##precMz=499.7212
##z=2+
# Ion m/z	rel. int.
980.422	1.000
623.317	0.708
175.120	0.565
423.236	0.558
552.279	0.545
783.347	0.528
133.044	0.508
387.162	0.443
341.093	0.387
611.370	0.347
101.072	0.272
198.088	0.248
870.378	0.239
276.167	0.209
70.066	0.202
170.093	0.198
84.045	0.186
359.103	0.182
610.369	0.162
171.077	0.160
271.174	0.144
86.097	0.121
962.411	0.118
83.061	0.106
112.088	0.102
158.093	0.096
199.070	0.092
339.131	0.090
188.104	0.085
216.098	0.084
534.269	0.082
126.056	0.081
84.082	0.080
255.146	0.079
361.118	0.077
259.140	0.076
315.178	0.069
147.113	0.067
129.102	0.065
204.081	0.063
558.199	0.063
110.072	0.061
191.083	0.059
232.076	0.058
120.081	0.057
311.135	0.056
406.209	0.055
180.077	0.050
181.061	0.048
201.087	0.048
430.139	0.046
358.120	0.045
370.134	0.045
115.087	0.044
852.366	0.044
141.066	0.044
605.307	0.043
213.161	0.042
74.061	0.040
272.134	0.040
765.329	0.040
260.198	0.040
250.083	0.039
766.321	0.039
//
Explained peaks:
ion	m/z
imm T	74.061
imm E-H2O	84.045
a1	101.072
imm R-NH3	112.088
imm F	120.081
imm C(cam)	133.044
y1-NH3	158.093
y1	175.120
a2	188.104
b2-H2O	198.088
b2-NH3	199.070
int. AE	201.087
int. C[Carbamidomethyl]A-CO	204.081
b2	216.098
int. C[Carbamidomethyl]A	232.076
y2-NH3	259.140
y2	276.167
b3-H2O	358.120
b3-NH3	359.103
int. C[Carbamidomethyl]AE	361.118
y3-NH3	406.209
y3	423.236
b4-NH3	430.139
y4-H2O	534.269
y4	552.279
b5-H2O	558.199
y5-H2O	605.307
y5	623.317
y6-NH3	766.321
y6	783.347
y7-H2O	852.366
y7	870.378
Proposed sequence: QSC[Carbamidomethyl]AEFTR, 99%
Formula: C40H63N13O15S
Precursor error: -0.9 ppm
Bond coverage: 7 of 7
Source protein: Catalase (katE, A0ABY3ZCM1)
Residues: 84-91
Specificity: one end was not made by the enzyme
Stretches of unproven order: none

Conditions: The sample is from Streptomyces rimosus subsp. rimosus. Sample conditions: material: cells. The enzyme used for digestion was trypsin. The spectra were recorded on Q Exactive HF. Multiply charged fragments may be listed at their singly charged m/z, since the data were charge-deconvoluted.